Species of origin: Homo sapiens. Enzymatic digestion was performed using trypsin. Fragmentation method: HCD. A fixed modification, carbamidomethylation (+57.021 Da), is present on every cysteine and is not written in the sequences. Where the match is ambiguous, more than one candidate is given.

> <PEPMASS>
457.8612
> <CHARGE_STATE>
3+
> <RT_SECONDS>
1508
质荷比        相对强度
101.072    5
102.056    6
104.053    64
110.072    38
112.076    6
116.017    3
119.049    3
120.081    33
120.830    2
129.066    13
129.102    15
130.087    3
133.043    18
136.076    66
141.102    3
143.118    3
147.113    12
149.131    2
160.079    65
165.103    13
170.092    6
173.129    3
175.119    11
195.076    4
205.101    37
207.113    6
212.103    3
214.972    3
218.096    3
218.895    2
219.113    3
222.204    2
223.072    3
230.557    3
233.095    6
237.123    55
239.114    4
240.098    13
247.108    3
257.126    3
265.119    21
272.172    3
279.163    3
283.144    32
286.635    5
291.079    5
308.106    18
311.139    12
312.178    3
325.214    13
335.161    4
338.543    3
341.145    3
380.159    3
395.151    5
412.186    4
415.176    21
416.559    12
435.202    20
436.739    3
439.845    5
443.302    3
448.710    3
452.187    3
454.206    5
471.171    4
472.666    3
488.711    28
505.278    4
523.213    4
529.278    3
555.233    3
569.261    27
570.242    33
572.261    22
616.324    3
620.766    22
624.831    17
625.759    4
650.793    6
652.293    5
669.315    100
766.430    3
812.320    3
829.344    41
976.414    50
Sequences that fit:
  MTYFCPHCQK	0.99
PTMs: only the fixed ones
Calculated mass: 1370.5570 Da
Error: +3.5 ppm
Share of listed intensity explained: 71%
Bond coverage: 8 of 9
Taxon: Homo sapiens
Observed mass: 1370.562 Da
Residues whose order the peaks leave open: C8-Q9
Labelled peaks: 147.11 y1, 435.20 y3, 572.26 y4, 286.64 y4 2+, 669.32 y5, 335.16 y5 2+, 829.34 y6, 415.18 y6 2+, 976.41 y7, 488.71 y7 2+, 570.24 y8 2+, 620.77 y9 2+, 233.10 b2, 129.10 y1-H2O, 130.09 y1-NH3, 555.23 y4-NH3, 652.29 y5-NH3, 812.32 y6-NH3, 205.10 a2, 452.19 precursor-NH3 3+, 237.12 TY-CO internal, 247.11 TY-H2O internal, 265.12 TY internal, 283.14 YF-CO internal, 308.11 FC internal, 311.14 YF internal, 395.15 CPH internal, 412.19 TYF internal, 471.17 YFC internal, 523.21 PHCQ internal, 101.07 Q immonium, 104.05 M immonium, 110.07 H immonium, 120.08 F immonium, 133.04 C(cam) immonium, 136.08 Y immonium